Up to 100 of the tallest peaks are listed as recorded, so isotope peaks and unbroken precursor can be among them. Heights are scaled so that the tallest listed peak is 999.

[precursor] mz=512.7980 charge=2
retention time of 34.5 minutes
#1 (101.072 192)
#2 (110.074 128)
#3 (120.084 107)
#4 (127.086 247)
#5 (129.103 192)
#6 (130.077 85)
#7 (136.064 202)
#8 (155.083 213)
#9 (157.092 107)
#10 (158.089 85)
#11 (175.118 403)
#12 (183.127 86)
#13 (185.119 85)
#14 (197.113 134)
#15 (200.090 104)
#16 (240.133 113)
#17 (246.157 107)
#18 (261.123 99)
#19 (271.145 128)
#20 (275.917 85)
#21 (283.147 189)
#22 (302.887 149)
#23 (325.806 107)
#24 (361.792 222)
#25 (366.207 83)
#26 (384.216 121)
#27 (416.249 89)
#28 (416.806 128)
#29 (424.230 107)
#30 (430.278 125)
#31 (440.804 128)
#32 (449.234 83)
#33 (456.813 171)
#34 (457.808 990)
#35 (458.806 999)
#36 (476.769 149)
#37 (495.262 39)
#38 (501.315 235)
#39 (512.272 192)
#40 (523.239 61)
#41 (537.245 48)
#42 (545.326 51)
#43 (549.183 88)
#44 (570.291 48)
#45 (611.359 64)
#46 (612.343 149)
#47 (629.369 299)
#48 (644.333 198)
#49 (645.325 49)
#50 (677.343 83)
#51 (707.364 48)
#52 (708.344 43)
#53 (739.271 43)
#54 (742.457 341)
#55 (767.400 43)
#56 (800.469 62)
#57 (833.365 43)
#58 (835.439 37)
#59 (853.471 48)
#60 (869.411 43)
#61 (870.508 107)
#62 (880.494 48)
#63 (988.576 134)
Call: GPQIQAALAR
Confidence: confident, 99%
Runners-up: none close
Mods: none; Elemental formula: C44H77N15O13; Calculated mass: 1023.5825 Da; Mass error: -1.1 ppm; Matched intensity: 26%; Cleavages seen: 7 of 9; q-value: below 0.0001; Species: Corynebacterium glutamicum
Peak labels:
* 101.072 = imm(Q)
* 127.086 = a2
* 155.083 = b2
* 175.118 = y1
* 246.157 = y2
* 430.278 = y4
* 501.315 = y5
* 612.343 = y6-NH3
* 629.369 = y6
* 742.457 = y7
* 870.508 = y8

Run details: Organism of origin: Corynebacterium glutamicum ATCC 13032. Conditions of this sample: strain: ATCC 13032; genotype: wild type; material: cells; medium: glucose minimal medium; time: late exponential phase; treatment: regular iron; dose: 36 µM iron. Digestion enzyme: trypsin. For these measurements the instrument was TripleTOF 6600.